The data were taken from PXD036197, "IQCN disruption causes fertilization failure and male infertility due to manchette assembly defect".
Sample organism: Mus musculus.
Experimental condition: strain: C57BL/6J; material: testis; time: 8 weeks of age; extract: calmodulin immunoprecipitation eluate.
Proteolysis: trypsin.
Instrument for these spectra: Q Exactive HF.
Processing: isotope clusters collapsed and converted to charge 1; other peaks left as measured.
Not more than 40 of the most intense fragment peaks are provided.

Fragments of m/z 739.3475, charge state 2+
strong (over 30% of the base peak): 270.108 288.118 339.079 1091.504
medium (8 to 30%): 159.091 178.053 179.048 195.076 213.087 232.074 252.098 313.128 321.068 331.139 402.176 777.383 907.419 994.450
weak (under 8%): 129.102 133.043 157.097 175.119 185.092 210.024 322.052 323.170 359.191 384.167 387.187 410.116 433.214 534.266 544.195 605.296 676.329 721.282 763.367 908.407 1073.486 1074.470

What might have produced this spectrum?
(ac)-STGVPSGSSAATGSNR
Confidence: very high
Also possible: none close

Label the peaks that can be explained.
175.12 y1+ +R, 433.21 y4+ +GSN, 534.27 y5+ +T, 605.30 y6+ +A, 676.33 y7+ +A, 763.37 y8+ +S, 907.42 y10+ +GS, 994.45 y11+ +S, 1091.50 y12+ +P, 288.12 b3+ +(ac)-STG, 387.19 b4+ +V, 1073.49 y12-H2O+, 1074.47 y12-NH3+, 213.09 b2-H2O+, 270.11 b3-H2O+, 359.19 a4+, 129.10 int. GV-CO, 157.10 int. GV, 185.09 int. PS

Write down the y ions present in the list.
y1, y4, y5, y6, y7, y8, y10, y11 and y12.

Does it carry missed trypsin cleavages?
No.